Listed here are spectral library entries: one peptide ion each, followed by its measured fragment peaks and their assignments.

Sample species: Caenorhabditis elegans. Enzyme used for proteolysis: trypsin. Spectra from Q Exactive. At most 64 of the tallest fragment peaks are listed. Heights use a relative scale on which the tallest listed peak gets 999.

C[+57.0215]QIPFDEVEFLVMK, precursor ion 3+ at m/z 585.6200
[129.102, 185] y1-H2O, [134.993, 226], [147.113, 202] y1, [178.036, 95], [199.180, 130],
[201.124, 179], [210.025, 808], [224.288, 98], [245.077, 118] internal DE, [277.117, 115] internal EF,
[278.152, 499] y2, [289.097, 896] b2, [297.130, 137], [313.161, 165], [338.183, 136],
[341.155, 117], [360.156, 405] internal PFD, [374.182, 131] a3, [377.220, 265] y3, [390.202, 214] internal EFL,
[402.182, 907] b3, [413.269, 156], [471.174, 114], [489.199, 240] internal PFDE, [570.412, 138],
[583.357, 163], [637.372, 565] y5, [747.876, 144], [766.414, 999] y6, [865.486, 205] y7,
[871.811, 141], [890.367, 255] b7
How sure: 0.99